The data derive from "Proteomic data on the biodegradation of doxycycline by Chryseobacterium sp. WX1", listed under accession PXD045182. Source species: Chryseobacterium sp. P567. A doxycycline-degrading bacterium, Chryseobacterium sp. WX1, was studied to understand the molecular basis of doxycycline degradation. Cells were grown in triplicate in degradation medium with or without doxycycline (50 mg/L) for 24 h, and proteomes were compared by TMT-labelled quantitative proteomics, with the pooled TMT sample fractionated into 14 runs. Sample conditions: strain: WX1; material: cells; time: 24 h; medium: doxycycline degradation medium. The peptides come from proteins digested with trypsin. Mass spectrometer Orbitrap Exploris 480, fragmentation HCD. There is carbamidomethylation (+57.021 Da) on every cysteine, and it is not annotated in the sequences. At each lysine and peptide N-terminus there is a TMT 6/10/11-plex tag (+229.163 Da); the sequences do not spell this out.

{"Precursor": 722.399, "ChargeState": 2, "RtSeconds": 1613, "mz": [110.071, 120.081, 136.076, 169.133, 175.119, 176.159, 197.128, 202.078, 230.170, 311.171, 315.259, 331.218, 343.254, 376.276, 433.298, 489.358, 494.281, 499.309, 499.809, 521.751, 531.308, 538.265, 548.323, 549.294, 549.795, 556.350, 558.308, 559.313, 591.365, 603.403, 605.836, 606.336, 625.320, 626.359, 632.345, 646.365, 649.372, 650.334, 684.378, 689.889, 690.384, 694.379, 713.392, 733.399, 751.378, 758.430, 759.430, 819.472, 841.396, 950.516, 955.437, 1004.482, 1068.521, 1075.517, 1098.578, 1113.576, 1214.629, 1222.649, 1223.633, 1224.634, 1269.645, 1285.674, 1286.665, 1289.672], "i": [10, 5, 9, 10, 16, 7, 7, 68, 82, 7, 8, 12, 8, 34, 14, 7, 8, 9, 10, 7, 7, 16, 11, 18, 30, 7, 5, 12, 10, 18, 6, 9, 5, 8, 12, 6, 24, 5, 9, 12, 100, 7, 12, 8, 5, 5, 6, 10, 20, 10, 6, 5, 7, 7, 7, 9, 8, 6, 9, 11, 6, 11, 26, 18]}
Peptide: TYMTDNLK - 0.98
Modifications: only the fixed ones
Formula: C58[13C]8H108N12[15N]2O19S
Matched intensity: 28%
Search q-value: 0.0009
Residues the ladder does not order: T4-D5
Identified fragments: 136.076 (Y immonium), 230.170 (tag ion), 331.218 (b1), 376.276 (y1), 489.358 (y2), 494.281 (b2), 603.403 (y3), 625.320 (b3), 713.392 (precursor-H2O++), 819.472 (y5), 841.396 (b5), 950.516 (y6), 955.437 (b6), 1068.521 (b7), 1113.576 (y7)